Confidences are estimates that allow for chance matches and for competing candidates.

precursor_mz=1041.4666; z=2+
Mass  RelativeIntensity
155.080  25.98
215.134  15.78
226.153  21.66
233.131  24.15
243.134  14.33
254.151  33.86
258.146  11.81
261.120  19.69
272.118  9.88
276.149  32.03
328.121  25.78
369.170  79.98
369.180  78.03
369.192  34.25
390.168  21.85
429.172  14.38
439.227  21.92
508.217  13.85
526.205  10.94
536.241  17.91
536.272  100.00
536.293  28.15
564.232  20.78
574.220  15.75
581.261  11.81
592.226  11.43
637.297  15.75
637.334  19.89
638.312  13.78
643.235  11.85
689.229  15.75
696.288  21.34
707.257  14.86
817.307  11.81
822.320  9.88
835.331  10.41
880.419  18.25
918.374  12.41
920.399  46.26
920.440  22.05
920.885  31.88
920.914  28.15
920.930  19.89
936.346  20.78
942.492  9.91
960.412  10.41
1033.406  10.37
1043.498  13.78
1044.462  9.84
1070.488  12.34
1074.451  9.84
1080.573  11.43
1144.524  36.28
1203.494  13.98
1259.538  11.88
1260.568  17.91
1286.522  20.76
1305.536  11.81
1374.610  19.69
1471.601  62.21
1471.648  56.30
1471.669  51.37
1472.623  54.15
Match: IEPGVDPDDTYNETPYEK, 0.90
Monoisotopic mass: 2080.9113 Da
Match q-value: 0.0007
From protein: Aminopeptidase B (RNPEP, Q9H4A4)
Protein positions: 399-416
Precursor neutral mass: 2080.919 Da
Explained peaks: y3 +YEK = 439.227, y4 +P = 536.272, y7 +NET = 880.419, y9 +TY = 1144.524, y10 +D = 1259.538, y12 +PD = 1471.601, y16²⁺ = 920.399, b2 +IE = 243.134, y2-H2O = 258.146, int. PGV = 254.151, int. PYE = 390.168, int. PDDTY = 592.226

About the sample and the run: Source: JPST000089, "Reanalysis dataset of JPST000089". The sample was sourced from Homo sapiens. Experimental condition: strain: TIG-120; material: dermal fibroblast cells. enzyme=trypsin. Measurements were performed with TripleTOF 5600 as the instrument.